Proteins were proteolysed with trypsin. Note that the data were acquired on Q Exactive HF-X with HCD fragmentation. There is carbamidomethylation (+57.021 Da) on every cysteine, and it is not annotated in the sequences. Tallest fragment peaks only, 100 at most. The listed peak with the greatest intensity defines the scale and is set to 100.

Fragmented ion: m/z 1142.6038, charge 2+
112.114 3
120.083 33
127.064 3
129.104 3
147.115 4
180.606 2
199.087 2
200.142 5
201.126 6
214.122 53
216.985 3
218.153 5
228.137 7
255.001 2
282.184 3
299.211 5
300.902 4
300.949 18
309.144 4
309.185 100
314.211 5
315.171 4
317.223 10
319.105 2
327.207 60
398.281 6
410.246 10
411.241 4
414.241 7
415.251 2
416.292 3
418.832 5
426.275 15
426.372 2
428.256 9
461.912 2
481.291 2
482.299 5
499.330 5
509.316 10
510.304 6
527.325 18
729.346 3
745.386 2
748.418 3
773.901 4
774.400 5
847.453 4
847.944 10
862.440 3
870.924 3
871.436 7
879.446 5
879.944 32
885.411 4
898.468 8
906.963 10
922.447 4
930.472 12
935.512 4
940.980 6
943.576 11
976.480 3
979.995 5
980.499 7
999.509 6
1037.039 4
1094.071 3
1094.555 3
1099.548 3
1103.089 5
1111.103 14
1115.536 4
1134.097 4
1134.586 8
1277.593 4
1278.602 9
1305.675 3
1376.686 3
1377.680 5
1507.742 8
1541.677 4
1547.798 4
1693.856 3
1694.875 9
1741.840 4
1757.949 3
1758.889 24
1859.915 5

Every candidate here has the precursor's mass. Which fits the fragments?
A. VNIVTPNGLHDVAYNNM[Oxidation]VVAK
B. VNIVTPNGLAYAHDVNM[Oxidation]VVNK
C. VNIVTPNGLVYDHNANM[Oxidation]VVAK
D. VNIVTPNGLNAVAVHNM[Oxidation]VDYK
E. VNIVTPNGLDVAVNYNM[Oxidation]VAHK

VNIVTPNGLVYDHNANM[Oxidation]VVAK, labeled C.

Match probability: 99%
Marked peaks:
ion	m/z
y1-18	129.104
y1	147.115
y2-18	200.142
y2-17	201.126
b2	214.122
y2	218.153
a3	299.211
internal IVT	314.211
y3	317.223
b3	327.207
y4-18	398.281
y4	416.292
b4	426.275
internal NIVT	428.256
a5	499.330
b5-18	509.316
b5-17	510.304
b5	527.325
y13^2	745.386
y7	748.418
y14^2	773.901
y14^2 13C	774.400
y16-64^2	847.453
y16-17^2	870.924
y16^2	879.446
y9-64	935.512
y9	999.509
prec-17^2	1134.097
y11	1277.593
y12	1376.686
y12 13C	1377.680